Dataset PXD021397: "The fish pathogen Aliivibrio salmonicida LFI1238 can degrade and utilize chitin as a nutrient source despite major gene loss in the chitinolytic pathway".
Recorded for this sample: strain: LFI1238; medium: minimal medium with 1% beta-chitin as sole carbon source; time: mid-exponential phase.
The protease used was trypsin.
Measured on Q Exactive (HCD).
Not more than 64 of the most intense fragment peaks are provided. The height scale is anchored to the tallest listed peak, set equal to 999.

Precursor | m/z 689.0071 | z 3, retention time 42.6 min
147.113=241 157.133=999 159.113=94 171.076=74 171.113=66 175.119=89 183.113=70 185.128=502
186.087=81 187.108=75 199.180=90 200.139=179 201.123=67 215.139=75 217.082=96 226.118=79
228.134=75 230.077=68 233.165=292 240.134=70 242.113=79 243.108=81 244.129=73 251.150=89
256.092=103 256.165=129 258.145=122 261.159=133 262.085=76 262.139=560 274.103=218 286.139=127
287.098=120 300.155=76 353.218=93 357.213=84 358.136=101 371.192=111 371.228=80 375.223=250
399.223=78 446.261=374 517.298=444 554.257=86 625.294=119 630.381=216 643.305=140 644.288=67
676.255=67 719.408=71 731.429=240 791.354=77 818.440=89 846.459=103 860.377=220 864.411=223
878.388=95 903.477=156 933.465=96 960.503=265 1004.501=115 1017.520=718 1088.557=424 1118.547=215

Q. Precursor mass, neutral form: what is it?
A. 2063.999 Da; that is (m/z − 1.00728) times 3.

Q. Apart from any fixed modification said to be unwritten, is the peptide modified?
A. No modifications to list.

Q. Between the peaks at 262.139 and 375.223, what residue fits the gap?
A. gap=113.084; residue=leucine or isoleucine (L/I); residue mass=113.084

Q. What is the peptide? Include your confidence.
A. AIADSEGFSVAGGGDTLAAIDK (99%)

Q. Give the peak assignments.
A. 147.113 is y1, 157.133 is a2, 159.113 is internal SV-CO, 171.113 is internal VA, 185.128 is b2, 186.087 is internal AGG, 187.108 is internal SV, 215.139 is internal TL, 217.082 is internal SE, 228.134 is internal VAG, 230.077 is internal GGD, 240.134 is internal SVA-H2O, 243.108 is internal AGGG, 244.129 is y2-H2O, 256.092 is internal ADS-H2O, 256.165 is b3, 258.145 is internal SVA, 262.139 is y2, 274.103 is internal ADS, 287.098 is internal GGGD, 300.155 is internal IAD, 357.213 is y3-H2O, 371.192 is b4, 375.223 is y3, 446.261 is y4, 517.298 is y5, 630.381 is y6, 644.288 is b7, 731.429 is y7, 791.354 is b8, 846.459 is y8, 860.377 is b9-H2O, 878.388 is b9, 903.477 is y9, 960.503 is y10, 1017.520 is y11, 1088.557 is y12

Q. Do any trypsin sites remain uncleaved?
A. No missed cleavages.

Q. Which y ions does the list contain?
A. y1, y2, y3, y4, y5, y6, y7, y8, y9, y10, y11 and y12.

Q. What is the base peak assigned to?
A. For m/z 157.133, the assignment is a2: the first 2 residues (AI), charge 1+, minus CO.